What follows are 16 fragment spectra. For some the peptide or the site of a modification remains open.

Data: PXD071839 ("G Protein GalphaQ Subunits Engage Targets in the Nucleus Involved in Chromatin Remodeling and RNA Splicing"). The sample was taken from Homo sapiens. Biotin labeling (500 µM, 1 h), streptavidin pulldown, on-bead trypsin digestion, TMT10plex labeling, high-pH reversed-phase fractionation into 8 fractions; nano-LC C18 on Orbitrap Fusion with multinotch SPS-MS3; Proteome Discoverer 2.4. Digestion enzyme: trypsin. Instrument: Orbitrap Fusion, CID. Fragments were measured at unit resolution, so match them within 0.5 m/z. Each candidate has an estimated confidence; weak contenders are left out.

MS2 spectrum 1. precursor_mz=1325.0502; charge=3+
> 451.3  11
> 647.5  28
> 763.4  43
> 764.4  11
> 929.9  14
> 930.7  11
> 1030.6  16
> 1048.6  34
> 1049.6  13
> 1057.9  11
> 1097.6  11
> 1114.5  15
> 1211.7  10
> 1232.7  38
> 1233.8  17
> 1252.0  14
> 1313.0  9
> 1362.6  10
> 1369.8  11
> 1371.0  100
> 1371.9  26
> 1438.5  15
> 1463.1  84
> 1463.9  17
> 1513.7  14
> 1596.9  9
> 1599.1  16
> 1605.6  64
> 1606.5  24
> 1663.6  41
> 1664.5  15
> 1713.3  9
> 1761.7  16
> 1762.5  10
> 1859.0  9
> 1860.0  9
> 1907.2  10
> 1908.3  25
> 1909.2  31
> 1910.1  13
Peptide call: [TMTpro]-GSVSQPSTPSPPK[TMTpro]PTGIFQ[Deamidated]TSANSSFEPVK[TMTpro] (80%); or [TMTpro]-GSVSQPSTPSPPK[TMTpro]PTGIFQTSANSSFEPVK[TMTpro] via the M+1 peak (5%)
Fragment assignments (best match): 451.3 [y1]; 647.5 [y3]; 763.4 [b5]; 764.4 [b5 M+1]; 929.9 [b13++]; 1030.6 [b8-H2O]; 1048.6 [b8]; 1049.6 [b8 M+1]; 1057.9 [b16++]; 1097.6 [y7]; 1114.5 [b17++]; 1211.7 [y8]; 1232.7 [b10]; 1233.8 [b10 M+1]; 1252.0 [b19++]; 1369.8 [y10]; 1371.0 [y20++]; 1463.1 [y22++]; 1513.7 [y23++]; 1596.9 [y25-H2O++]; 1599.1 [b26++]; 1605.6 [y25++]; 1663.6 [b27++]; 1713.3 [y27++]; 1761.7 [b29++]; 1859.0 [b13]

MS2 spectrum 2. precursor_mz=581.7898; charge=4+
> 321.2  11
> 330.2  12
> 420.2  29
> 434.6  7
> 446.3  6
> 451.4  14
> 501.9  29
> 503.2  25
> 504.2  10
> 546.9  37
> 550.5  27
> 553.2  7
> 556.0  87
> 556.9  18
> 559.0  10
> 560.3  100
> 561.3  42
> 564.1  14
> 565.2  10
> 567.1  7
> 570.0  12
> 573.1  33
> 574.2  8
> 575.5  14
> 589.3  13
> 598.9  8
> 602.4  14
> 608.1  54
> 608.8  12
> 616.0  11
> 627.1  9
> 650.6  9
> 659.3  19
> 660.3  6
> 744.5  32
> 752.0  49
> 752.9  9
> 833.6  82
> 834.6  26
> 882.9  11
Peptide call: [TMTpro]-NAH[Carbamidomethyl]SATTWSGQYVGGAEAR (30%)
Fragment assignments: 330.2 [y7++]; 446.3 [y4]; 503.2 [y5]; 560.3 [y6]; 561.3 [y6 M+1]; 616.0 [b8++]; 659.3 [y7]; 660.3 [y7 M+1]; 752.0 [b11++]; 833.6 [b12++]; 882.9 [b13++]

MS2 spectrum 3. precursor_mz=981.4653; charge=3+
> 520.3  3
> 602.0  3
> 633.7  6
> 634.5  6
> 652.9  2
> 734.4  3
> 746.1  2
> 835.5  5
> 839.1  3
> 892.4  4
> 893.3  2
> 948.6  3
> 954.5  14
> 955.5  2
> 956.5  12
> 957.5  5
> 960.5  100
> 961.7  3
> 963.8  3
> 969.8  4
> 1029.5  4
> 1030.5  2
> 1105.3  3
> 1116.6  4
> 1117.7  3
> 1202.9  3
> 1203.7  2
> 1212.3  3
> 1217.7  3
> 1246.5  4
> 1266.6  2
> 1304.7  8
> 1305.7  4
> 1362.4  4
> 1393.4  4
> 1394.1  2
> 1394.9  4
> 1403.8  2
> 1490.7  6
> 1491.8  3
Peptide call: [TMTpro]-M[Oxidation]SGEC[Carbamidomethyl]APNVSVSVSTSH[Carbamidomethyl]TTISGGGSR (70%)
Fragment assignments: 520.3 [y6]; 734.4 [y8]; 746.1 [y15++]; 835.5 [y9]; 839.1 [y17++]; 948.6 [b16-H2O++]; 956.5 [b6]; 1105.3 [b18++]; 1116.6 [y11]; 1117.7 [y11 M+1]; 1212.3 [b20++]; 1217.7 [y12]; 1266.6 [b9]; 1304.7 [y13]; 1305.7 [y13 M+1]; 1403.8 [y14]; 1490.7 [y15]; 1491.8 [y15 M+1]

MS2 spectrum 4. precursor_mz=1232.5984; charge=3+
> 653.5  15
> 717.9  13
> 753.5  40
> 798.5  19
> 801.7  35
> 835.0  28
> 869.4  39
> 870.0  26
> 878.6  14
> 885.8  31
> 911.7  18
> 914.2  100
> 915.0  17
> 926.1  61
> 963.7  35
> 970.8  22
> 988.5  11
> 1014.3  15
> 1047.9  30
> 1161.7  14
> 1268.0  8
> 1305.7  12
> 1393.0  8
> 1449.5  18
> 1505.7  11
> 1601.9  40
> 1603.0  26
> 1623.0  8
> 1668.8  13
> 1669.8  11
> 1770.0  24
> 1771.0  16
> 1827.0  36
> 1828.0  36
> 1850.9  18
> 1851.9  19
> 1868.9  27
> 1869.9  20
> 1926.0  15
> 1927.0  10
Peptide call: [TMTpro]-NSMHVDMADEAYSIGPAPSQQSYLSMEK[TMTpro] via the M+1 peak (45%); or [TMTpro]-NSMHVDMADEAYSIGPAPSQQ[Deamidated]SYLSMEK[TMTpro] (15%); or [TMTpro]-NSMHVDMADEAYSIGPAPSQ[Deamidated]QSYLSMEK[TMTpro] (10%)
Fragment assignments (best match): 653.5 [b9++]; 717.9 [b10++]; 798.5 [y4]; 801.7 [y11++]; 835.0 [b12++]; 878.6 [b13++]; 885.8 [y13++]; 911.7 [y5]; 914.2 [y14++]; 926.1 [b14-H2O++]; 963.7 [b15++]; 970.8 [y15++]; 988.5 [b6]; 1014.3 [y16++]; 1047.9 [b17++]; 1161.7 [y7]; 1268.0 [b21++]; 1305.7 [b9]; 1393.0 [b23++]; 1449.5 [b24++]; 1505.7 [b11]; 1601.9 [y11]; 1603.0 [y11 M+1]; 1623.0 [b27++]; 1668.8 [b12]; 1669.8 [b12 M+1]; 1770.0 [y13]; 1771.0 [y13 M+1]; 1827.0 [y14]; 1828.0 [y14 M+1]; 1850.9 [b14-H2O]; 1851.9 [b14-H2O M+1]; 1868.9 [b14]; 1869.9 [b14 M+1]; 1926.0 [b15]; 1927.0 [b15 M+1]

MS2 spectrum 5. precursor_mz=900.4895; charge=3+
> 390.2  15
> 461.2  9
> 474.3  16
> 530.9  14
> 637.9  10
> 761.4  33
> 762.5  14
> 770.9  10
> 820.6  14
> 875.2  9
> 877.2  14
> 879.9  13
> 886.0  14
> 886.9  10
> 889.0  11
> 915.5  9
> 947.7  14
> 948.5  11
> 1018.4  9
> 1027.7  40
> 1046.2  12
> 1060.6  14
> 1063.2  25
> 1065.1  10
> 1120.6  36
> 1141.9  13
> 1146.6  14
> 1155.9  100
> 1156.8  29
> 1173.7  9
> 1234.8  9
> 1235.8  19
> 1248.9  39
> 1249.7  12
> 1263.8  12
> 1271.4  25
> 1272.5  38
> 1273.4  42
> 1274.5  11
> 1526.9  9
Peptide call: no confident match

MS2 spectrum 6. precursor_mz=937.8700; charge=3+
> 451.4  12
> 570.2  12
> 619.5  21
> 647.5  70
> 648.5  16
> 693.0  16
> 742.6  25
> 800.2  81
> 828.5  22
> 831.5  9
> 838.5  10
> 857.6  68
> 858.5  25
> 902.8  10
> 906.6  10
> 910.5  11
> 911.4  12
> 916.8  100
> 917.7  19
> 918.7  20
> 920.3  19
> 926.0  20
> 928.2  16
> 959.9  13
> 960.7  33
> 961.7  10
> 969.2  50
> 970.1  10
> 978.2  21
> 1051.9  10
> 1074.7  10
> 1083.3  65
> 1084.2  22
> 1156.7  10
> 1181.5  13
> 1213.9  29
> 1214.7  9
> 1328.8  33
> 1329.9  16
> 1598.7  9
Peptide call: [TMTpro]-LLHYLGHVM[Oxidation]VN[Deamidated]GPTTPIPVK[TMTpro] (98%)
Fragment assignments: 451.4 [y1]; 570.2 [b7++]; 619.5 [b8++]; 647.5 [y3]; 648.5 [y3 M+1]; 693.0 [b9++]; 742.6 [b10++ or y4-H2O]; 800.2 [b11++]; 828.5 [b12++ or y13-H2O++]; 831.5 [b4]; 857.6 [y5]; 858.5 [y5 M+1]; 918.7 [b14-H2O++]; 969.2 [b15-H2O++]; 978.2 [b15++]; 1083.3 [b17++]; 1156.7 [y8]; 1181.5 [b19++]; 1213.9 [y9]; 1214.7 [y9 M+1]; 1328.8 [y10]; 1329.9 [y10 M+1]; 1598.7 [b11]

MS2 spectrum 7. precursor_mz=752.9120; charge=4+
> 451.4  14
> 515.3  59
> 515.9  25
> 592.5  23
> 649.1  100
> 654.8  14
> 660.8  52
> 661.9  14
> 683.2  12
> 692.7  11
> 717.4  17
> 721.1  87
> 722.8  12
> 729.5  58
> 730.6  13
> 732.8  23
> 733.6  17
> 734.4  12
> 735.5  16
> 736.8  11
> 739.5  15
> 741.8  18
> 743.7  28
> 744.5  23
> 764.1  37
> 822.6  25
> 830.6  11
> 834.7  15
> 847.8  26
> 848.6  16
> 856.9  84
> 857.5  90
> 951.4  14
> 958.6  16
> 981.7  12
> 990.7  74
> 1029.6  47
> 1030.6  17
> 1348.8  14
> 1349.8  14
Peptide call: no peptide assigned

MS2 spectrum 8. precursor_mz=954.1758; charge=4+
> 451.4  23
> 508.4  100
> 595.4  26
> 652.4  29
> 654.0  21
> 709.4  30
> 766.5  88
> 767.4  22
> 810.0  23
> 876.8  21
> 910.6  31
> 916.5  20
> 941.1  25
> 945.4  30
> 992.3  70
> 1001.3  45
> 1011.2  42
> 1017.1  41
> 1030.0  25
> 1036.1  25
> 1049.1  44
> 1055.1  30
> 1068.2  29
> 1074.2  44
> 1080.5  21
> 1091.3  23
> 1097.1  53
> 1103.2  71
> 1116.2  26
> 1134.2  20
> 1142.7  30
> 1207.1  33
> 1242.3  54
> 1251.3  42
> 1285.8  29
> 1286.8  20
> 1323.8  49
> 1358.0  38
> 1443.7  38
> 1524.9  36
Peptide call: none found

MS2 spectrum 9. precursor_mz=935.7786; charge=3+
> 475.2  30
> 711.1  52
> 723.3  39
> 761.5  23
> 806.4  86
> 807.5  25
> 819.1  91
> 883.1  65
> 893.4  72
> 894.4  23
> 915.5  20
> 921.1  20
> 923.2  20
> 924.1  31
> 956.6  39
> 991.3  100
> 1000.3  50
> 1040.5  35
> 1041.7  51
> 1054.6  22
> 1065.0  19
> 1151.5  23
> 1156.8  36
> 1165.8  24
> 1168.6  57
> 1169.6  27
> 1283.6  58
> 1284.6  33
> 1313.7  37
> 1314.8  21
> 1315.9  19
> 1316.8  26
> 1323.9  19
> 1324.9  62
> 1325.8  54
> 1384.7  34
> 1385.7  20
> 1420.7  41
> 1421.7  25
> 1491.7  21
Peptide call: unidentified

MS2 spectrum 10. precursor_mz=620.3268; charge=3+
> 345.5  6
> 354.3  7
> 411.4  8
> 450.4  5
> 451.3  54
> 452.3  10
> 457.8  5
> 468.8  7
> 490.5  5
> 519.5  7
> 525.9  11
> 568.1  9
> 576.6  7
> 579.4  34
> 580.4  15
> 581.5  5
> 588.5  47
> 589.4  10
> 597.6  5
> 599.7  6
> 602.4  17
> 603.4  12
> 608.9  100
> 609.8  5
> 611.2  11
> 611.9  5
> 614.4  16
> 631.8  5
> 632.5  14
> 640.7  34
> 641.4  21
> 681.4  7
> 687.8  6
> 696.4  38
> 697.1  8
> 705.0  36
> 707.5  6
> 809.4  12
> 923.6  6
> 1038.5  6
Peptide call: [TMTpro]-SSTTQNN[Deamidated]NQQK[TMTpro] (80%); or [TMTpro]-SSTTQN[Deamidated]NNQQK[TMTpro] (10%); or [TMTpro]-SSTTQNNN[Deamidated]QQK[TMTpro] (10%)
Fragment assignments (best match): 354.3 [y3++]; 411.4 [y4++]; 451.3 [y1 or a2]; 468.8 [y5++]; 525.9 [y6++]; 579.4 [y2]; 614.4 [precursor-H2O+++]; 640.7 [y8++ or b9++]; 681.4 [b4]; 705.0 [b10++]; 707.5 [y3]; 809.4 [b5]; 923.6 [b6]; 1038.5 [b7]

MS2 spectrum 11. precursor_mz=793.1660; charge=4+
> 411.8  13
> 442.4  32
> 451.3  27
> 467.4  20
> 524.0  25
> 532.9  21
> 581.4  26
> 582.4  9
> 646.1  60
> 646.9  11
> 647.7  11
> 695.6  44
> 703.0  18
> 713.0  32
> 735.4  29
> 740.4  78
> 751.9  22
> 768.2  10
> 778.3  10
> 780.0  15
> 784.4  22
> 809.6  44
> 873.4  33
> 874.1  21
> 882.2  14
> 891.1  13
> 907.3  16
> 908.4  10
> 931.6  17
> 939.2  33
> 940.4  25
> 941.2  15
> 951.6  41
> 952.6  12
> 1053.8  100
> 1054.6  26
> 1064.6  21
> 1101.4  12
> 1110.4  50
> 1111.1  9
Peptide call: [TMTpro]-TSQNSELN[Deamidated]NMQDLVEDYK[TMTpro]K[TMTpro] (40%); or [TMTpro]-TSQNSELNN[Deamidated]MQDLVEDYK[TMTpro]K[TMTpro] (35%); or [TMTpro]-TSQNSELNNMQ[Deamidated]DLVEDYK[TMTpro]K[TMTpro] (15%)
Fragment assignments (best match): 442.4 [y2++]; 451.3 [y1]; 646.1 [y5++]; 695.6 [y6++]; 703.0 [y12+++]; 713.0 [b10++]; 735.4 [b4]; 751.9 [y7++]; 809.6 [y8++]; 873.4 [y9++]; 882.2 [b13-H2O++]; 891.1 [b13++]; 931.6 [b14-H2O++]; 939.2 [y10++]; 951.6 [b6]; 952.6 [b6 M+1]; 1053.8 [y12++]; 1064.6 [b7]; 1110.4 [y13++]

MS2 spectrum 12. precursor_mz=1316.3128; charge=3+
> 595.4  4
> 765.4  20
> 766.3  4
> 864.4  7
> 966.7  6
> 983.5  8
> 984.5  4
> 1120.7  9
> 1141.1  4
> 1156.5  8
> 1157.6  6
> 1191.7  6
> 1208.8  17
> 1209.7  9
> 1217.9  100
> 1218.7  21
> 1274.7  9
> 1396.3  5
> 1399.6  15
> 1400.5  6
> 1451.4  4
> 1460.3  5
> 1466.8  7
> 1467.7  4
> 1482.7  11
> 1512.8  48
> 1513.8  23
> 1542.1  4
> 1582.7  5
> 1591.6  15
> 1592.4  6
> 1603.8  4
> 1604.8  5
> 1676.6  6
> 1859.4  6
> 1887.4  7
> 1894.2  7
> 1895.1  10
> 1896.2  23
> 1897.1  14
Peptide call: [TMTpro]-SGNSDVYENEIPGGQYTNLHFQ[Deamidated]AHSMGLGSK[TMTpro] (40%); or [TMTpro]-SGNSDVYENEIPGGQYTN[Deamidated]LHFQAHSMGLGSK[TMTpro] (30%); or [TMTpro]-SGNSDVYENEIPGGQ[Deamidated]YTNLHFQAHSMGLGSK[TMTpro] (20%)
Fragment assignments (best match): 595.4 [y3]; 765.4 [b5 or y5]; 864.4 [b6]; 983.5 [y7]; 984.5 [y7 M+1]; 1120.7 [y8]; 1141.1 [y18++]; 1156.5 [b8]; 1157.6 [b8 M+1]; 1191.7 [y9]; 1217.9 [y20++]; 1274.7 [y21++]; 1396.3 [y23++]; 1399.6 [b10]; 1400.5 [b10 M+1]; 1482.7 [b24++]; 1512.8 [b11]; 1513.8 [b11 M+1]; 1591.6 [b26++ or y26++]; 1604.8 [y12]

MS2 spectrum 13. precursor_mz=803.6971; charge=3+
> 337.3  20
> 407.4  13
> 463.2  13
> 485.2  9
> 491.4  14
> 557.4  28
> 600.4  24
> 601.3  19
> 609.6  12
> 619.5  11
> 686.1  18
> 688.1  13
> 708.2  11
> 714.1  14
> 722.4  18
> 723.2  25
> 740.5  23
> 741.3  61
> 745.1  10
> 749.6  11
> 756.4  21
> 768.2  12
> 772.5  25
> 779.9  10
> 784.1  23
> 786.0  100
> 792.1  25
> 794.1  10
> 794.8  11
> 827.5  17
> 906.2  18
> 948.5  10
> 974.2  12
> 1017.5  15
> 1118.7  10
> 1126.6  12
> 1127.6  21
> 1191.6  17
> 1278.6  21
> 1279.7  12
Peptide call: no confident match

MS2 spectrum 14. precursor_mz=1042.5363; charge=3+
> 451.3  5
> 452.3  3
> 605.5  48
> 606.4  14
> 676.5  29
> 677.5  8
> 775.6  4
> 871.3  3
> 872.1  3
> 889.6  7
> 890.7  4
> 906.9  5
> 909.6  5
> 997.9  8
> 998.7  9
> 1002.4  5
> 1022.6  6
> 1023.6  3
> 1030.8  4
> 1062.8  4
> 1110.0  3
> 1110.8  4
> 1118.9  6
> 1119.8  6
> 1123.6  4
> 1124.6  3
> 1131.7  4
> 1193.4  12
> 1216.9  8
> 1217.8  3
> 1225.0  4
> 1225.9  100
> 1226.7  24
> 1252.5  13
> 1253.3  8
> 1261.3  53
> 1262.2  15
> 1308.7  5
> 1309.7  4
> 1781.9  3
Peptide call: [TMTpro]-EEMSQLTGQN[Deamidated]SGDVNVEINVAPGK[TMTpro] (45%); or [TMTpro]-EEMSQLTGQNSGDVN[Deamidated]VEINVAPGK[TMTpro] (30%); or [TMTpro]-EEMSQLTGQ[Deamidated]NSGDVNVEINVAPGK[TMTpro] (10%)
Fragment assignments (best match): 451.3 [y1]; 605.5 [y3]; 606.4 [y3 M+1]; 676.5 [y4]; 677.5 [y4 M+1]; 889.6 [y6]; 890.7 [y6 M+1]; 997.9 [b16++]; 1022.6 [b6]; 1023.6 [b6 M+1]; 1062.8 [b17++]; 1118.9 [b18++]; 1123.6 [b7]; 1124.6 [b7 M+1]; 1131.7 [y8]; 1216.9 [y21++]; 1225.9 [b20++]; 1252.5 [b21-H2O++]; 1261.3 [b21++]; 1308.7 [b9]; 1781.9 [b14]

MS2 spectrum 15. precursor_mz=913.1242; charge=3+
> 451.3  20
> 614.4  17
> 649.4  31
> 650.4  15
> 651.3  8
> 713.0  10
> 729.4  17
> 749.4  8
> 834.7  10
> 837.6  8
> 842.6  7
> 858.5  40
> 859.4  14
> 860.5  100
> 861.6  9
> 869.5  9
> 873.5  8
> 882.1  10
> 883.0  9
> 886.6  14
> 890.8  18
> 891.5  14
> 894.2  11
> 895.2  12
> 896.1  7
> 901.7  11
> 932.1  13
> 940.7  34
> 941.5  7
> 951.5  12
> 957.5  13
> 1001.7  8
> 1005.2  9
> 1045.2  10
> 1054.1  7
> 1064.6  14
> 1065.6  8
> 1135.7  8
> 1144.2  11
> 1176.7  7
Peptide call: [TMTpro]-TSQNSELNN[Deamidated]MQDLVEDYK[TMTpro] (40%); or [TMTpro]-TSQNSELN[Deamidated]NMQDLVEDYK[TMTpro] (35%); or [TMTpro]-TSQNSELNNMQ[Deamidated]DLVEDYK[TMTpro] (5%)
Fragment assignments (best match): 451.3 [y1]; 614.4 [y2]; 713.0 [b10++]; 729.4 [y3]; 834.7 [b12++]; 837.6 [y11++]; 858.5 [y4]; 859.4 [y4 M+1]; 882.1 [b13-H2O++]; 890.8 [b13++]; 894.2 [y12++]; 940.7 [b14++]; 951.5 [b6]; 957.5 [y5]; 1005.2 [b15++]; 1064.6 [b7]; 1065.6 [b7 M+1]; 1144.2 [b17++]

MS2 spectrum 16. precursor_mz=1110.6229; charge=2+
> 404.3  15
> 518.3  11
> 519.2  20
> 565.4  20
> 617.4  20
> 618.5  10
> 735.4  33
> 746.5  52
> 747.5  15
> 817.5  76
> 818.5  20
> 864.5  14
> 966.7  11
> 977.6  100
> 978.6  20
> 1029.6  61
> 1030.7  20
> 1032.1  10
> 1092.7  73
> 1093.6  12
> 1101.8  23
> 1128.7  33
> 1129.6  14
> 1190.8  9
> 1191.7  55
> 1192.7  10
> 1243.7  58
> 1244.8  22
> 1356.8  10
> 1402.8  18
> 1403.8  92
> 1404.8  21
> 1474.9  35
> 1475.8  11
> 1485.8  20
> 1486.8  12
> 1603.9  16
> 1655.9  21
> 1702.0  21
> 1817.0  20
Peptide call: [TMTpro]-VNVEAPDVN[Deamidated]LEGLGGK[TMTpro] (99%)
Fragment assignments: 404.3 [b1]; 518.3 [b2]; 565.4 [y3]; 617.4 [b3]; 618.5 [b3 M+1]; 735.4 [y5]; 746.5 [b4]; 747.5 [b4 M+1]; 817.5 [b5]; 818.5 [b5 M+1]; 864.5 [y6]; 977.6 [y7]; 978.6 [y7 M+1]; 1029.6 [b7]; 1030.7 [b7 M+1]; 1092.7 [y8]; 1093.6 [y8 M+1]; 1101.8 [precursor-H2O++]; 1128.7 [b8]; 1129.6 [b8 M+1]; 1191.7 [y9]; 1192.7 [y9 M+1]; 1243.7 [b9]; 1244.8 [b9 M+1]; 1356.8 [b10]; 1403.8 [y11]; 1404.8 [y11 M+1]; 1474.9 [y12]; 1475.8 [y12 M+1]; 1485.8 [b11]; 1486.8 [b11 M+1]; 1603.9 [y13]; 1655.9 [b13]; 1817.0 [y15]